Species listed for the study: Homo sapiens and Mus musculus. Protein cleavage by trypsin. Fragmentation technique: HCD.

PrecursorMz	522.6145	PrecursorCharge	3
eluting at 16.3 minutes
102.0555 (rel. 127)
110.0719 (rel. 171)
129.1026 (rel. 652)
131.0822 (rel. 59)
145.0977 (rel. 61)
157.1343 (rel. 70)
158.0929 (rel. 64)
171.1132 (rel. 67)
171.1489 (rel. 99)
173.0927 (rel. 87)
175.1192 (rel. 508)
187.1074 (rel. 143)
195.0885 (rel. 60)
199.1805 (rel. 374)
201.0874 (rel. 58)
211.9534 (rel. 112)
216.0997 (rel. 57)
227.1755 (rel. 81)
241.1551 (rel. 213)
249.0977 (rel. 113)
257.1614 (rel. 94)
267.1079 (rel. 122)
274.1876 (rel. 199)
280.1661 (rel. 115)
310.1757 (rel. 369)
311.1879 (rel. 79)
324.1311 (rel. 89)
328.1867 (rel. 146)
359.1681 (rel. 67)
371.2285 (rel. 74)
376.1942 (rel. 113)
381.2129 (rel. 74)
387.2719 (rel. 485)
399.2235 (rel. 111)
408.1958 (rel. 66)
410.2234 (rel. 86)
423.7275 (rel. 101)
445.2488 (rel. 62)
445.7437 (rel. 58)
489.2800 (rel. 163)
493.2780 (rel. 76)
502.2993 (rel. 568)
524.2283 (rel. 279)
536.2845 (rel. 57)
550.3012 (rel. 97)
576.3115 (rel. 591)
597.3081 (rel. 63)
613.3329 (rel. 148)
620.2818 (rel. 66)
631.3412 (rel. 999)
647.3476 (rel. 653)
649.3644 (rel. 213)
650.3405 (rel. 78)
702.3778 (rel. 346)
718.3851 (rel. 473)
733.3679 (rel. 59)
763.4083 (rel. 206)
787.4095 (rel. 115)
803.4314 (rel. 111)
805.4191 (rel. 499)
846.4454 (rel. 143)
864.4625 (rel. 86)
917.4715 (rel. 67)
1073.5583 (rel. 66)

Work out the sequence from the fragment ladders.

Precursor m/z 522.6145, charge 3+, neutral mass 1564.822 Da.

The y-ion series, read from the C-terminus, with a start of 19.018 (water plus a proton):
y1 175.1192: +156.1014 = R
y2 274.1876: +99.0684 = V
y3 387.2719: +113.0843 = L/I
y4 502.2993: +115.0274 = D
y5 631.3412: +129.0419 = E
y6 702.3778: +71.0366 = A
y7 803.4314: +101.0536 = T
y8 917.4715: +114.0401 = N
y 1073.5583: +156.0868 = tentatively R, or G + V, order unknown
From the last y ion up to MH+: 492.27 = an unassigned stretch

b ladder as read from the N-terminus, with a proton (1.007) as the base:
b2 227.1755: +226.1682 = maybe L/I + L/I
b4 493.2780: +266.1025 = tentatively E + H, order unknown
b5 550.3012: +57.0232 = G
b6 649.3644: +99.0632 = V
b7 763.4083: +114.0439 = N
b8 864.4625: +101.0542 = T

Together the steps give <gap 226.1682><gap 266.1025>GVNTAEDLVR, with each open stretch written as its mass. L is written for L/I.

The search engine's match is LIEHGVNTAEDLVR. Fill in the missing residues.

LI weighs 226.168, for the gap of 226.1682.
EH weighs 266.102, for the gap of 266.1025.
The peptide's calculated mass is 1564.821 Da.

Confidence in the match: 0.99
Fragment matches: 102.06: imm. E; 110.07: imm. H; 145.10: internal TA-CO; 158.09: y1-NH3; 173.09: internal TA; 175.12: y1; 195.09: internal HG; 199.18: a2; 201.09: internal AE; 216.10: internal NT; 227.18: b2; 249.10: internal EH-H2O; 257.16: y2-NH3; 267.11: internal EH; 274.19: y2; 324.13: internal EHG; 328.19: internal DLV; 387.27: y3; 423.73: b8-H2O^2; 493.28: b4; 502.30: y4; 550.30: b5; 613.33: y5-H2O; 631.34: y5; 649.36: b6; 702.38: y6; 763.41: b7; 803.43: y7; 846.45: b8-H2O; 864.46: b8; 917.47: y8; 1073.56: y10